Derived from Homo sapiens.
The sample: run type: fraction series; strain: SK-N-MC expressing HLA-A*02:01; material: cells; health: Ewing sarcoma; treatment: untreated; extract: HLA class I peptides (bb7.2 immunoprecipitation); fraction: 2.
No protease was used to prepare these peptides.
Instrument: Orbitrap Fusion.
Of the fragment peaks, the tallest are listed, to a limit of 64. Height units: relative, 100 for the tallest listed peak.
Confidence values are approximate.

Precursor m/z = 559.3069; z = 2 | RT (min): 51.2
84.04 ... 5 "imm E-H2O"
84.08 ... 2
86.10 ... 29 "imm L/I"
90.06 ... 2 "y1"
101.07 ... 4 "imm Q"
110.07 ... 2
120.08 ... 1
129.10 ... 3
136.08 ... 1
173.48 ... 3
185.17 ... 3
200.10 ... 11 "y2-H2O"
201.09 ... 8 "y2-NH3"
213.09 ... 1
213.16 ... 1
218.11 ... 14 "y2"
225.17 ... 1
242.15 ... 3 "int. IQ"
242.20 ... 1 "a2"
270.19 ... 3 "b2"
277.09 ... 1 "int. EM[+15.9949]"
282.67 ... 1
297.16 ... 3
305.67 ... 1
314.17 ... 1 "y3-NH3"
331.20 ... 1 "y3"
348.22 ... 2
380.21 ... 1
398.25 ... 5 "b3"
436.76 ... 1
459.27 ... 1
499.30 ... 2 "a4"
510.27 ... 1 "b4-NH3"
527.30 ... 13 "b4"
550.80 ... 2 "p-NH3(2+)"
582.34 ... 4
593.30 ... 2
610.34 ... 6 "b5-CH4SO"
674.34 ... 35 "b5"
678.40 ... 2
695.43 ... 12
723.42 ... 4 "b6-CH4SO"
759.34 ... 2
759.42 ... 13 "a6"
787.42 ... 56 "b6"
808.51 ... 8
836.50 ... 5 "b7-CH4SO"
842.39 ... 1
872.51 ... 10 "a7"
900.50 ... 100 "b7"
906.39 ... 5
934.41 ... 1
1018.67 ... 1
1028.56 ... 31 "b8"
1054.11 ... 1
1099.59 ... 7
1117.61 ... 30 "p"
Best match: RIQEM[+15.9949]LLQA (very high)
Modified residues: oxidation on M5; Monoisotopic mass: 1116.5961 Da; Precursor error: +2.8 ppm; Share of listed intensity explained: 84%; Backbone bonds with an ion: 7 of 8; Protein match: Membralin (TMEM259, Q4ZIN3); Species: Homo sapiens